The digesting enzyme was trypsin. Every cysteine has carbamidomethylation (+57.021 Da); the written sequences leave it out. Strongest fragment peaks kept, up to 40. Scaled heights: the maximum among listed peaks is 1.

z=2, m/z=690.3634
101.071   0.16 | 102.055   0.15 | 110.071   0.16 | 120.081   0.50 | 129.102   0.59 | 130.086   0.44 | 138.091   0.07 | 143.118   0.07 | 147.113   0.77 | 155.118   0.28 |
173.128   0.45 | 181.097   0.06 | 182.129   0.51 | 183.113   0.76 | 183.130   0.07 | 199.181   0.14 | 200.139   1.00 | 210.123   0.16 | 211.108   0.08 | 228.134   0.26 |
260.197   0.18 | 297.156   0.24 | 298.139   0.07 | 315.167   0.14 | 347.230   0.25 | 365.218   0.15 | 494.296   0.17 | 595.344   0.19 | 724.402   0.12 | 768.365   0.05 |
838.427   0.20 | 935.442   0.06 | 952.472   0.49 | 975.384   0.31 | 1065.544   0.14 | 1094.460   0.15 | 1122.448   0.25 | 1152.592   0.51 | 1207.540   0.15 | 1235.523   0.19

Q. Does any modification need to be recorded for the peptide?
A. No.

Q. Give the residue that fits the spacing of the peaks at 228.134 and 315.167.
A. Between the peaks lies a gap of 87.033, matching serine (S), for which the residue mass is 87.032.

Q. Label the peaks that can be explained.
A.
* 101.071 = a1
* 102.055 = Imm-E
* 120.081 = Imm-F
* 129.102 = y1-H2O
* 130.086 = y1-NH3
* 147.113 = y1
* 200.139 = a2
* 210.123 = b2-H2O
* 211.108 = b2-NH3
* 228.134 = b2
* 260.197 = y2
* 297.156 = b3-H2O
* 298.139 = b3-NH3
* 315.167 = b3
* 347.230 = y3
* 494.296 = y4
* 595.344 = y5
* 838.427 = y7
* 935.442 = y8-NH3
* 952.472 = y8
* 1065.544 = y9
* 1152.592 = y10

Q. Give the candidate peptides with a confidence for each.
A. QVSINNETFSLK - 0.99

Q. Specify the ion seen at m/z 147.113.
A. That peak, m/z 147.113, is y1: the last residue (K), charge 1+.

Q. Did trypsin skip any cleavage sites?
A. No missed sites.

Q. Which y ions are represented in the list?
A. y1, y2, y3, y4, y5, y7, y8, y9 and y10.

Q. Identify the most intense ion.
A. For m/z 200.139, the assignment is a2: the first 2 residues (QV), charge 1+, minus CO.